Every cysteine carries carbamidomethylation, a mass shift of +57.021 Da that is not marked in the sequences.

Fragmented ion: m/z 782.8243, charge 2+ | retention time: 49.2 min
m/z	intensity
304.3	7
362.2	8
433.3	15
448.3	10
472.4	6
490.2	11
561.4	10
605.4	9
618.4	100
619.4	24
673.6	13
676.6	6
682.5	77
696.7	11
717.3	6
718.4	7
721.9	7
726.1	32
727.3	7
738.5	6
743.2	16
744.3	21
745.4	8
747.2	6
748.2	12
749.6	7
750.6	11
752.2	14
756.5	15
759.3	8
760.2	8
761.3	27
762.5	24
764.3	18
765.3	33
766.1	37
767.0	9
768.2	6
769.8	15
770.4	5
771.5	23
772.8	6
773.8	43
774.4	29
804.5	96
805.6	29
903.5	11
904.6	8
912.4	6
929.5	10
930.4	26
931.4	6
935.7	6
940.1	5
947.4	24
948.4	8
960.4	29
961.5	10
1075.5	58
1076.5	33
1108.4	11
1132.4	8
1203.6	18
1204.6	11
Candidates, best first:
- NSCQN(deam)GVWGQEER [very strong, 99%]
Molecular formula: C62H93N21O25S; Calculated monoisotopic mass: 1563.6372 Da; Mass error: -2.0 ppm; Matched intensity: 65%; Precursor neutral mass: 1563.634 Da
Marked peaks: 304.3 [y2] | 362.2 [b3] | 433.3 [y3] | 490.2 [b4] | 561.4 [y4] | 618.4 [y5] | 619.4 [y5 13C] | 682.5 [y11^2] | 726.1 [y12^2] | 744.3 [b7-17] | 745.4 [b7-17 13C] | 761.3 [b7] | 773.8 [precursor-18^2] | 804.5 [y6] | 805.6 [y6 13C] | 903.5 [y7] | 904.6 [y7 13C] | 929.5 [b8-18] | 930.4 [b8-17] | 931.4 [b8-17 13C] | 947.4 [b8] | 948.4 [b8 13C] | 960.4 [y8] | 961.5 [y8 13C] | 1075.5 [y9] | 1076.5 [y9 13C] | 1132.4 [b10] | 1203.6 [y10] | 1204.6 [y10 13C]

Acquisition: The sample derives from Magallana gigas. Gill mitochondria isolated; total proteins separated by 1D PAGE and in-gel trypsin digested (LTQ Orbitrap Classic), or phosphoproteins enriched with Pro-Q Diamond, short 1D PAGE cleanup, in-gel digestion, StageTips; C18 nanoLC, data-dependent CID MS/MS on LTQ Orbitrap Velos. Experimental condition: material: gill mitochondria; extract: phosphoprotein-enriched mitochondrial proteins. Digestion protease: trypsin. For these spectra the fragmentation method was CID. Fragment masses are of low resolution, good to about 0.5 m/z.